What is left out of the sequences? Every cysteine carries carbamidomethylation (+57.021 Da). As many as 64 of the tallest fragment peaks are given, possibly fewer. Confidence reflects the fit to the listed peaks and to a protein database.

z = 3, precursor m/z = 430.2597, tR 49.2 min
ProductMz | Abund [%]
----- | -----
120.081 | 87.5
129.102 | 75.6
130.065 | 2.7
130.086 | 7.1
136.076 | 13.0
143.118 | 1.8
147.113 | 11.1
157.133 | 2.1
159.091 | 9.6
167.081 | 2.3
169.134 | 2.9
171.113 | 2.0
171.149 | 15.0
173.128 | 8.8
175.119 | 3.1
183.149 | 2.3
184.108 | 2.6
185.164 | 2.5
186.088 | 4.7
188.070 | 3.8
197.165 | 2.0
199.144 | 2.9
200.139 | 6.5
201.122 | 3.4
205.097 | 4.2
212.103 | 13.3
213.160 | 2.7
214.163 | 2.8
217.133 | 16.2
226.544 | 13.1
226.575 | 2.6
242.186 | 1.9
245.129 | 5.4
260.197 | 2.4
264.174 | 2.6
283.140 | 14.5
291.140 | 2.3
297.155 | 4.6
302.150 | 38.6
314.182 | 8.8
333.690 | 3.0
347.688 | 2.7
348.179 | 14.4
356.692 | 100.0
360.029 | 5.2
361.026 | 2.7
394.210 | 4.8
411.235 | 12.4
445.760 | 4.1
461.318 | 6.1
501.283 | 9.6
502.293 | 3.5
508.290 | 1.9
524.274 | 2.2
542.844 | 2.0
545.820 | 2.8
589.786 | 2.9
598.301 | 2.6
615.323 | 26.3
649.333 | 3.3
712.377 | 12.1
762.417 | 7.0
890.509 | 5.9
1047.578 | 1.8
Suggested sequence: VVSIKLNGMTVK [90%]
Modified residues: none
Chemical formula: C57H105N15O16S
Calculated monoisotopic mass: 1287.7584 Da
Bonds covered: 5 of 11
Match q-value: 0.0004
Observed mass: 1287.757 Da
Order not shown by the fragments: S3-I4, N7-V11
Assignments:
147.113 y1
649.333 y6
762.417 y7
890.509 y8
445.760 y8^2
545.820 y10^2
199.144 b2
129.102 y1-H2O
130.086 y1-NH3
171.149 a2

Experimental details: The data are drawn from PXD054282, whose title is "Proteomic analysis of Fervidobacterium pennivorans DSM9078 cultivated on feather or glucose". Origin (species): Fervidobacterium pennivorans DSM 9078. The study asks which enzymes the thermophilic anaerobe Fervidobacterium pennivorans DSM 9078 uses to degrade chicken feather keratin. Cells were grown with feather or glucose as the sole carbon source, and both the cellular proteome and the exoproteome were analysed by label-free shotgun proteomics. Experimental condition: strain: DSM 9078; genome: CP003260. The sample was digested using trypsin. The mass spectrometer used for acquisition was Orbitrap Exploris 480.